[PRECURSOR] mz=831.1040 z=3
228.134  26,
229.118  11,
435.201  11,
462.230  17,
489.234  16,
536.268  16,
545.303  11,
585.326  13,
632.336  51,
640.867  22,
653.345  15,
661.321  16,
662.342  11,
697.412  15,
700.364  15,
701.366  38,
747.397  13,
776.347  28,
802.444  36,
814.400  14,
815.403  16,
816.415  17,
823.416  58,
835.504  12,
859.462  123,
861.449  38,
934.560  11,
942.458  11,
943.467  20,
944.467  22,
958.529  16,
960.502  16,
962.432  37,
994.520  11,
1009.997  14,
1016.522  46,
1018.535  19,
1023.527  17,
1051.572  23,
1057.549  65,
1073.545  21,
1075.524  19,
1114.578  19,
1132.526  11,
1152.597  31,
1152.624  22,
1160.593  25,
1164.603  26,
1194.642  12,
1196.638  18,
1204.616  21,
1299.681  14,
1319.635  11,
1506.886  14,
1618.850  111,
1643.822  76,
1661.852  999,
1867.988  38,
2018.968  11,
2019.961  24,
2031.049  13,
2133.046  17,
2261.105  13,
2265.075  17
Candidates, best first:
1. LSEGIKDGVDLSLFGVNTAINSNK (0.60)
2. other (0.40)
Assigned peaks:
ion	m/z
y8	861.449
y11	1164.603
y9-NH3 isotope	944.467
y9-NH3	943.467
b12-H2O	1196.638
y4	462.230
y9	960.502
y7	747.397

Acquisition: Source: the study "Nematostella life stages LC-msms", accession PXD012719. Organism(s): Nematostella vectensis. The digest was prepared with trypsin. Instrument | Q Exactive. Where isotope peaks gave a fragment's charge, it was converted to its singly charged m/z.